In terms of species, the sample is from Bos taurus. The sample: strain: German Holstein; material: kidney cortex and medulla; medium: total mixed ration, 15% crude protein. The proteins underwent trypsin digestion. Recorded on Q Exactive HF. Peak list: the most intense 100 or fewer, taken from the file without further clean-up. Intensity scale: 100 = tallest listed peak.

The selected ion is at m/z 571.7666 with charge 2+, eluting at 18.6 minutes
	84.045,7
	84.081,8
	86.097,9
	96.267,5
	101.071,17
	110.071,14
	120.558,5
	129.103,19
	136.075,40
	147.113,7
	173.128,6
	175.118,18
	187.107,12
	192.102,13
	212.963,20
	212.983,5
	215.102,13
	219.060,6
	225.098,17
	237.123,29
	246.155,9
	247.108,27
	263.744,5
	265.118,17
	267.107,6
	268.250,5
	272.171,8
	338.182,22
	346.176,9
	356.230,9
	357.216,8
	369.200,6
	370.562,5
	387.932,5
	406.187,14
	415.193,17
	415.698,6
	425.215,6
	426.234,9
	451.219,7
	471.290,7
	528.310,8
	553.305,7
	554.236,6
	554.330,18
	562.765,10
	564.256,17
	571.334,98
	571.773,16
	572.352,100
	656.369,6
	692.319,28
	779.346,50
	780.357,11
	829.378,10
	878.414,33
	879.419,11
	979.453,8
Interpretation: YTVSQC(+71.04)SQR (0.99)
Modifications: propionamide on C6; Elemental formula: C46H75N15O17S; Precursor mass error: +0.0 ppm; Intensity explained: 37%; Backbone bonds with an ion: 6 of 8; Species: Bos taurus; Measured neutral mass: 1141.519 Da; Stretches of unproven order: C6-Q8
Identified fragments: 175.118 -> y1 | 564.256 -> y4 | 692.319 -> y5 | 779.346 -> y6 | 878.414 -> y7 | 979.453 -> y8 | 265.118 -> b2 | 451.219 -> b4 | 247.108 -> b2-H2O | 346.176 -> b3-H2O | 237.123 -> a2 | 562.765 -> prec-H2O++ | 187.107 -> int VS | 84.045 -> imm. Q-NH3 | 101.071 -> imm. Q | 136.075 -> imm. Y | 879.419 -> y7 isotope